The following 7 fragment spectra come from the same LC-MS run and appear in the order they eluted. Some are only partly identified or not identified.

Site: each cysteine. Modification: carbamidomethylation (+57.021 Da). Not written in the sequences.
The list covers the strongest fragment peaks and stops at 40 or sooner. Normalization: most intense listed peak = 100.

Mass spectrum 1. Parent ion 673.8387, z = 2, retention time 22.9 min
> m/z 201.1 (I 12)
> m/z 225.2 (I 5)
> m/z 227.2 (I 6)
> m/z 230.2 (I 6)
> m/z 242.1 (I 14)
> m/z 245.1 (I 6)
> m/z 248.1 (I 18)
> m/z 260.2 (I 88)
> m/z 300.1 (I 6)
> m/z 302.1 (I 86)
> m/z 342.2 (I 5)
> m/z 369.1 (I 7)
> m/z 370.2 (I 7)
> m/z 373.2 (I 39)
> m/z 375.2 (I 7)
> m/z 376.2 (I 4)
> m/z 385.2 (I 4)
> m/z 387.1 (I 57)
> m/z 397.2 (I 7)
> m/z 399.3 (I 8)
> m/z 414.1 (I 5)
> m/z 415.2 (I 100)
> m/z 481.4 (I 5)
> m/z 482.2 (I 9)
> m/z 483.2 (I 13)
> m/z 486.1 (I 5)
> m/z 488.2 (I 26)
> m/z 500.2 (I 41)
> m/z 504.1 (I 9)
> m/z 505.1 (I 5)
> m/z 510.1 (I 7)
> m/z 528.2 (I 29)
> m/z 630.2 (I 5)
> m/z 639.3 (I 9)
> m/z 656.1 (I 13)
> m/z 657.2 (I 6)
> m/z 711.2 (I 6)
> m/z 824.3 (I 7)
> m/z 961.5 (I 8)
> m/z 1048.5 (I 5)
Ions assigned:
y2 +TK	248.1
y6	711.2
y7 +L	824.3
y8 +H	961.5
y8++	481.4
y9 +S	1048.5
y2-H2O	230.2
b4-NH3	369.1
Sequence: ANLSHLNGYETK (probable, 90%)
Neutral mass: 1345.663 Da
Order not shown by the fragments: A1-L3, N7-E10, T11-K12

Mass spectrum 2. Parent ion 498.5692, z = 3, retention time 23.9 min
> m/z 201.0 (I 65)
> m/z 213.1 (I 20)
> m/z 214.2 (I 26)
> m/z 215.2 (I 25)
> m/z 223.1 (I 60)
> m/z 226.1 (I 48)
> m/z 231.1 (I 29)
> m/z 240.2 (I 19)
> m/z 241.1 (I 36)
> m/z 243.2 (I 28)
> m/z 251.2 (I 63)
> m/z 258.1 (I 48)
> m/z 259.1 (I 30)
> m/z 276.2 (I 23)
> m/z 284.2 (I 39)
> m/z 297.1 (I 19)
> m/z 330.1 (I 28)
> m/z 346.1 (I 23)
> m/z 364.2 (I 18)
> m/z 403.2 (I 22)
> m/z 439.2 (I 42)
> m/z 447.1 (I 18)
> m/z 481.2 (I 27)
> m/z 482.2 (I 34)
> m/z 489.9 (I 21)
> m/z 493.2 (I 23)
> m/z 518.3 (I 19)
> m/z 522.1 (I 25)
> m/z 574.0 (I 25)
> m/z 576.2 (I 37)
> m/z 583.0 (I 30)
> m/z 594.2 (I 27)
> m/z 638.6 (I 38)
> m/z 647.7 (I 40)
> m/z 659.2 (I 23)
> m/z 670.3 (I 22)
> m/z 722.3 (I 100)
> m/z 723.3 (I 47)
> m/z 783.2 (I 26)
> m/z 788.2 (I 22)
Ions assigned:
y2 +EK	276.2
y3 +Y	439.2
y5 +PW	722.3
y6+++ +K	284.2
y8++ +AN	518.3
y8+++	346.1
y9++ +E	583.0
y10++ +E	647.7
b2 +AE	201.0
b3 +E	330.1
y5 isotope	723.3
Sequence: AEEEANKPWYEK (secure, 99%)
Neutral mass: 1492.686 Da
Order not shown by the fragments: A1-E2, A5-N6, P8-W9, E11-K12

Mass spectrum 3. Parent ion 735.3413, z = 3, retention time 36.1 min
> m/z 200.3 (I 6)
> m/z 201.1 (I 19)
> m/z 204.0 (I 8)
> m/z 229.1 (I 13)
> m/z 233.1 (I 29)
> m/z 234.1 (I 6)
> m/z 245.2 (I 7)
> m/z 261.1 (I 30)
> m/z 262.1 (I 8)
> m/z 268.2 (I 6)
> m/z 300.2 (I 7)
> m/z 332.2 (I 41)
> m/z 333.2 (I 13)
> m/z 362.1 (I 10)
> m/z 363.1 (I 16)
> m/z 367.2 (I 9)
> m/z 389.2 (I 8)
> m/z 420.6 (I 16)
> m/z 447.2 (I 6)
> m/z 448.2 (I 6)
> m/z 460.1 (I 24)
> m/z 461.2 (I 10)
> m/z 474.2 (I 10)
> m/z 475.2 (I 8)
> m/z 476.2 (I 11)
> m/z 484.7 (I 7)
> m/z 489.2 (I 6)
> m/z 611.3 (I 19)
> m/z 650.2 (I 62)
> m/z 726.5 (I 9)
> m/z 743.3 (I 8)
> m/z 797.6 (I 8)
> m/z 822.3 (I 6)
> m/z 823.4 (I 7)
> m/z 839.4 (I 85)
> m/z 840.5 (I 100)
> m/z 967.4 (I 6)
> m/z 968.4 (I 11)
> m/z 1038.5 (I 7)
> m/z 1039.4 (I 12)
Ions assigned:
y2 +GK	204.0
y3 +Y	367.2
y5 +PF	611.3
y7 +LV	823.4
b2 +DI	229.1
b3 +A	300.2
b4 +F	447.2
b13++	797.6
a2	201.1
Sequence: DIAFHSM[Oxidation]CEHHLVPFYGK (probable, 90%)
Neutral mass: 2203.002 Da
Order not shown by the fragments: D1-I2, H5-H11, L12-V13, P14-F15, G17-K18

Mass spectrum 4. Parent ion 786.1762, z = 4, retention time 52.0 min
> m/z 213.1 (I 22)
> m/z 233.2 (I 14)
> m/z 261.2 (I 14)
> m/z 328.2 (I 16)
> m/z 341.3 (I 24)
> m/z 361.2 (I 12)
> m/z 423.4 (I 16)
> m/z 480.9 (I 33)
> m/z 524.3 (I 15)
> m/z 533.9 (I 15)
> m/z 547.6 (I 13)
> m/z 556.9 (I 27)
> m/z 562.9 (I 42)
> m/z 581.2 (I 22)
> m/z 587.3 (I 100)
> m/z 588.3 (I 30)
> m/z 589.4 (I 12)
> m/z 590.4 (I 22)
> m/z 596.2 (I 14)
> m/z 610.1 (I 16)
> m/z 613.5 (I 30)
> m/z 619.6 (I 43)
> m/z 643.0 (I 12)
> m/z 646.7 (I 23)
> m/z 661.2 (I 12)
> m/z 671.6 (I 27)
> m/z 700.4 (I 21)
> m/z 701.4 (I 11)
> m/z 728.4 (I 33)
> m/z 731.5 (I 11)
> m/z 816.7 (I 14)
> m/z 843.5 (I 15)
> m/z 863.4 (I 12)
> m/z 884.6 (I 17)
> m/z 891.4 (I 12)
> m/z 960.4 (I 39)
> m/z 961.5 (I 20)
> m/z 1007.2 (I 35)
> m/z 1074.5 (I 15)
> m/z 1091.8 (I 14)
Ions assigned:
y3 +TIK	361.2
y5 +PE	587.3
y6 +I	700.4
y7 +Y	863.4
y8 +P	960.4
y8++	480.9
y9 +N	1074.5
b14++	816.7
b15+++ +H	590.4
b16+++ +S	619.6
b19++ +VIN	1091.8
b19+++	728.4
y5 isotope	588.3
y6 isotope	701.4
y8 isotope	961.5
Sequence: GLPDKWTVLHDLQQHSVINPYIPETIK (probable, 90%)
Neutral mass: 3140.676 Da
Order not shown by the fragments: G1-Q14, V17-I18, P23-E24, T25-K27

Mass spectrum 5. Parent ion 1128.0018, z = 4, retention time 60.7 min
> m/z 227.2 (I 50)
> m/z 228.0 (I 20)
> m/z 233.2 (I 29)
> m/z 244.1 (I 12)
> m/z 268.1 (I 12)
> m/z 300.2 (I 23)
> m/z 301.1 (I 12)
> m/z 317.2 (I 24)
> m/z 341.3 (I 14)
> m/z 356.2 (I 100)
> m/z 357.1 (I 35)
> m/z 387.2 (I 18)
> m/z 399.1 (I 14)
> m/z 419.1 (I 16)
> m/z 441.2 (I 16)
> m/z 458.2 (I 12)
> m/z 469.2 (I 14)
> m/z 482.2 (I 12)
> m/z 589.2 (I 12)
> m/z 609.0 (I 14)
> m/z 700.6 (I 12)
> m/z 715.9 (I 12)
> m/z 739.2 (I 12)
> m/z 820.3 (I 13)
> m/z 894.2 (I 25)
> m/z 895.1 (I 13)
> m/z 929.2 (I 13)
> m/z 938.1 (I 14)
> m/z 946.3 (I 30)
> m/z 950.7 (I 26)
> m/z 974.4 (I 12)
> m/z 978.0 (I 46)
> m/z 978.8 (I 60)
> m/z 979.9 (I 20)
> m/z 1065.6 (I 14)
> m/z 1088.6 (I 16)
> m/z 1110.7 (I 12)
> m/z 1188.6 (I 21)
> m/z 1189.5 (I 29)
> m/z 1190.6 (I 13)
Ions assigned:
y8++	469.2
y18++	978.0
b8++	458.2
a2	233.2
Sequence: IFPAVHYSM[Oxidation]GGLWVDYDQMTNIPGLFAAGECDYSM[Oxidation]HGGNR (outside chance, 30%); alternatively IFPAVHYSMGGLWVDYDQM[Oxidation]TNIPGLFAAGECDYSM[Oxidation]HGGNR (outside chance, 30%)
The peaks do not settle the modification site.
Neutral mass: 4507.978 Da

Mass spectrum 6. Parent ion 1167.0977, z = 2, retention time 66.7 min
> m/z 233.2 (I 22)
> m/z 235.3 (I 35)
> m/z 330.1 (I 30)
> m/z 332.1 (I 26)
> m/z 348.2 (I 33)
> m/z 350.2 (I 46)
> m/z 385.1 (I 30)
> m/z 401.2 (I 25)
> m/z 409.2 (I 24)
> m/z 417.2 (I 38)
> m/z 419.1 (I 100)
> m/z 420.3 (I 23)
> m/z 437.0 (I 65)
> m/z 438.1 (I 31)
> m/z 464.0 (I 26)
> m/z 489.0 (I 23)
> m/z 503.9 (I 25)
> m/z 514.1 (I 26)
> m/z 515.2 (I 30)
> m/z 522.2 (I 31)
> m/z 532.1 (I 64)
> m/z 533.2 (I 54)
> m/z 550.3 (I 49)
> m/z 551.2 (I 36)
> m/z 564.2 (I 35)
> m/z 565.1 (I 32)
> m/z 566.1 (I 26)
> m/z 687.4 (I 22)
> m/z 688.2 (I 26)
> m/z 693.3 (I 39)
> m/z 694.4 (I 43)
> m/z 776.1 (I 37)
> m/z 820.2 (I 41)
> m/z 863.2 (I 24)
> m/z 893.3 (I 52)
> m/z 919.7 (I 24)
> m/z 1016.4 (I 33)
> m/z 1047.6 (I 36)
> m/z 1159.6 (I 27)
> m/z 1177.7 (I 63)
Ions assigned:
y3 +NKR	417.2
y4 +F	564.2
y5 +E	693.3
y7 +LI	919.7
y8 +Q	1047.6
b3 +SDF	350.2
b4 +S	437.0
b5 +L	550.3
y9-NH3	1159.6
b3-H2O	332.1
b4-H2O	419.1
b5-H2O	532.1
b8-H2O	863.2
a4	409.2
a5	522.2
b4-H2O isotope	420.3
Sequence: SDFSLFSPYLEQLIEFNKR (probable, 90%)
Neutral mass: 2332.181 Da
Order not shown by the fragments: S1-F3, F6-E11, N17-R19

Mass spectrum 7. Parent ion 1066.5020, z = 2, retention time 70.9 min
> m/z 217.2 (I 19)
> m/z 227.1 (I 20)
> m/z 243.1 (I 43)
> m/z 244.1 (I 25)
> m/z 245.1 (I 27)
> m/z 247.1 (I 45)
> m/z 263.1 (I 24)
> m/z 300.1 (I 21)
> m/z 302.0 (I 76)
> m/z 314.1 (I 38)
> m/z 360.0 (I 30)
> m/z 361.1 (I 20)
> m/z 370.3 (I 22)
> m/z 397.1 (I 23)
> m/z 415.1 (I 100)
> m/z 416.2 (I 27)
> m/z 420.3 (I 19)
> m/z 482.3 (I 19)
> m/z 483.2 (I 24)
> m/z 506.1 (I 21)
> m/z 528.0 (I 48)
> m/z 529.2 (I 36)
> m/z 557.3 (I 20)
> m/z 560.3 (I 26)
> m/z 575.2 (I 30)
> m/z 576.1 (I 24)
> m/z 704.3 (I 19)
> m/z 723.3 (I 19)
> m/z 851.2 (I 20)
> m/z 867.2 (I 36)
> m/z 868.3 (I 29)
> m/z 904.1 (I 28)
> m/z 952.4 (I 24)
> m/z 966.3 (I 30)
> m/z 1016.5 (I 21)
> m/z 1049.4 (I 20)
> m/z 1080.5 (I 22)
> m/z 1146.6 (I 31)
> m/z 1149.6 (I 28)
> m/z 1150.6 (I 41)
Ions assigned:
y4	506.1
y7 +MTE	867.2
y8 +V	966.3
b2 +DM	247.1
b3 +L	360.0
b5 +EA	560.3
b6 +Y	723.3
b7 +Q	851.2
b8-H2O	904.1
Sequence: DMLEAYQAMLVMTELAM[Oxidation]R (favoured, 75%); alternatively DMLEAYQAMLVM[Oxidation]TELAMR (outside chance, 10%)
The peaks do not settle the modification site.
Neutral mass: 2130.989 Da

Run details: Source organism: Bacillus subtilis subsp. subtilis NCIB 3610 = ATCC 6051 = DSM 10. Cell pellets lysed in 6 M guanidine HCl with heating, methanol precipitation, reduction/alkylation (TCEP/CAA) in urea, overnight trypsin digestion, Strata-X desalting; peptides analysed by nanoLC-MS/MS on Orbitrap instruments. The sample: strain: NCIB 3610; material: pellicle biofilm cells; time: 32 h. The proteins underwent trypsin digestion. Peptides were fragmented with HCD. MS2 resolution: low (0.5 m/z tolerance).